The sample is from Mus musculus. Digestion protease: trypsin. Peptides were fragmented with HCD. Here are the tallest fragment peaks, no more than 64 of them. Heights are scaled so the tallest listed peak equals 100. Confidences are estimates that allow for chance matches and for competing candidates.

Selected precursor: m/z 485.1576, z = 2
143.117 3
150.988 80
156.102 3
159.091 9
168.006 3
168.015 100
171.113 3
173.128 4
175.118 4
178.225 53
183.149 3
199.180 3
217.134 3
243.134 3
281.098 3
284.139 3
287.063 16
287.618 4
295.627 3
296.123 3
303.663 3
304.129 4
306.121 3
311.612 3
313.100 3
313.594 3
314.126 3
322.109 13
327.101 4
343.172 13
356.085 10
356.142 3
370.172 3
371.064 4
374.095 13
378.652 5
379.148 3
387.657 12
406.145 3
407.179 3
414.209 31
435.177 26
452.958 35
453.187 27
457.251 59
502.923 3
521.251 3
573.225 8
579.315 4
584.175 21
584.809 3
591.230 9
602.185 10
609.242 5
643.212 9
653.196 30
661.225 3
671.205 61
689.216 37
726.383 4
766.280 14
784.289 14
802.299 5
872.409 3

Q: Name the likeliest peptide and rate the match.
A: EWHC[Methylthio]SLC[Methylthio] (90%)

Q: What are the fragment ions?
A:
159.091,Imm-W
168.015,y1
281.098,y2
356.085,int HC[Methylthio]S-H2O
374.095,int HC[Methylthio]S
435.177,b3-H2O
453.187,b3
584.175,b4-H2O
602.185,b4
661.225,a5
671.205,b5-H2O
689.216,b5
784.289,b6-H2O
802.299,b6

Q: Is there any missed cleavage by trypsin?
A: None were missed.

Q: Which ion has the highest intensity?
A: You are looking at y1 at m/z 168.015, which corresponds to the last residue (C), charge 1+.